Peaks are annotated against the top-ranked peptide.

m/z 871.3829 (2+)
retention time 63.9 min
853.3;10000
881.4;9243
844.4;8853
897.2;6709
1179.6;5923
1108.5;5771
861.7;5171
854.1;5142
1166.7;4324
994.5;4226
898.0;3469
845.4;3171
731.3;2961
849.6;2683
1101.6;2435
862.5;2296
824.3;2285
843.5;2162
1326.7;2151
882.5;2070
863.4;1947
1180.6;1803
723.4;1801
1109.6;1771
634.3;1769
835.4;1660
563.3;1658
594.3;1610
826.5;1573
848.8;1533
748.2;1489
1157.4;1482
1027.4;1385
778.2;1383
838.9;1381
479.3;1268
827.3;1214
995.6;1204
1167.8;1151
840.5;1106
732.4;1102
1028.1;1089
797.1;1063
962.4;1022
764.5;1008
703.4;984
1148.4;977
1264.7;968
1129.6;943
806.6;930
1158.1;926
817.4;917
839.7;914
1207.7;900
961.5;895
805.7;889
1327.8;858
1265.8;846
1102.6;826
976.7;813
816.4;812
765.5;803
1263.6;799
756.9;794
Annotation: y5 = 479.3, b5 = 563.3, y6 = 594.3, b6 = 634.3, y7 = 723.4, b7-17 = 731.3, b7-17 13C = 732.4, b7 = 748.2, y14^2+ = 756.9, y8 = 824.3, y9 = 881.4, y9 13C = 882.5, y10 = 994.5, y10 13C = 995.6, y11 = 1108.5, y11 13C = 1109.6, b11 = 1148.4, y12 = 1179.6, y12 13C = 1180.6, b12 = 1263.6, y13 = 1326.7, y13 13C = 1327.8
Sequences that fit: {"GGDWFANLGTEDSSGTK": "99%"}
Error: -4.5 ppm
Bonds covered: 10 of 16
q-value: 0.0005
From protein: Iron-only hydrogenase,electron-transferring subunit HymB-like (CD630_34060, Q180Q4)
Protein positions: 368-384
Protein's organism: Clostridioides difficile
Measured neutral mass: 1740.751 Da
Residues whose order the peaks leave open: G1-D3, S13-K17

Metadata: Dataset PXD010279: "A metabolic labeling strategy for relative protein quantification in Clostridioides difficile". Source organism: Clostridioides difficile 630. The sample: strain: 630Δerm; material: cells; extract: cytosolic protein fraction; medium: brain heart infusion (BHI) complex medium; time: late exponential phase; internal standard: 15N-labelled cells grown on 15N-CDCM. The protease here was trypsin. The fragmentation method was CID, and the measurements were made on LTQ Orbitrap Velos. The fragment scans are low resolution (about ±0.5 m/z).